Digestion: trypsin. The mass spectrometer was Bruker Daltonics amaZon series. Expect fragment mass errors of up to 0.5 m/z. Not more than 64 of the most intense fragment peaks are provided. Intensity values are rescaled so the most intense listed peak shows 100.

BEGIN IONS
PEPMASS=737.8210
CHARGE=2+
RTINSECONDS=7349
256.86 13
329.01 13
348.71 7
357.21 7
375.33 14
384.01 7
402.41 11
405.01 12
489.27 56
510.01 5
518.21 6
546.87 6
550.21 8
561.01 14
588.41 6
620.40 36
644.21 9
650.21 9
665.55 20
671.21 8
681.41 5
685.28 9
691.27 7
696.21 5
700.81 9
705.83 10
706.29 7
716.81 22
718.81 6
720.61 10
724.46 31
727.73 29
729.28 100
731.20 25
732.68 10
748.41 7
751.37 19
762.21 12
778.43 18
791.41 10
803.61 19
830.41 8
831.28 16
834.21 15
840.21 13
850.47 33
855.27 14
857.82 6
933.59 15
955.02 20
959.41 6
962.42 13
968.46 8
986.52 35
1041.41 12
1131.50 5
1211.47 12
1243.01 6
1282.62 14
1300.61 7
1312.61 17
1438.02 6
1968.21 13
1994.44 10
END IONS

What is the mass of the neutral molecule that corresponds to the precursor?
The neutral mass is 1473.627 Da, from (m/z − 1.00728) × 2.

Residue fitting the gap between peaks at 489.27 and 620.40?
Between the peaks lies a gap of 131.13, matching methionine (M), for which the residue mass is 131.04.

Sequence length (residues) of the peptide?
13 residues long.

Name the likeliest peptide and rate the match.
GMSAMFVMMNEAR
Estimated probability: 99%
Other possibilities: none close

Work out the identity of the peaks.
357.21 → y3-H2O
375.33 → y3
489.27 → y4
620.40 → y5
644.21 → y11++
706.29 → b7-H2O
724.46 → b7
729.28 → p-H2O++
751.37 → y6
850.47 → y7
968.46 → b9-H2O
986.52 → b9
1211.47 → b11-H2O
1282.62 → b12-H2O
1300.61 → b12

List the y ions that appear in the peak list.
y3, y4, y5, y6, y7 and y11.